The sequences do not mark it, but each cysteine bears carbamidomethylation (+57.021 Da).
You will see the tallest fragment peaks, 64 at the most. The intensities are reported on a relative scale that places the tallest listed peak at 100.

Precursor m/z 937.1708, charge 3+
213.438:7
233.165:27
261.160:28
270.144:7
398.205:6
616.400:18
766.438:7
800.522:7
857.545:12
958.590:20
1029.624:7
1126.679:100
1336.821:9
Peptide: FIVTNPDATGPSTDGPLPATGAIAALITK, 0.90
Chemical formula: C126H205N31O41
Calculated mass: 2808.4909 Da
Precursor mass error: -0.1 ppm
Backbone bonds with an ion: 8 of 28
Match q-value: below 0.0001
Observed mass: 2808.491 Da
Interpreted peaks:
a2 233.165
b2 261.160
internal PAT 270.144
internal PATGA 398.205
y6 616.400
y8 800.522
y9 857.545
y10 958.590
y11 1029.624
y12 1126.679
y14 1336.821

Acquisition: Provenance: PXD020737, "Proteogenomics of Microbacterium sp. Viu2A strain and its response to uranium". Organism(s): Microbacterium sp. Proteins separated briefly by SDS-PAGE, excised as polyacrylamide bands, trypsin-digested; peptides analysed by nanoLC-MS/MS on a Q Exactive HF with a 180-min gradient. The sample: strain: Viu2A. The peptides result from digestion with trypsin. The measurements were made on Q Exactive HF.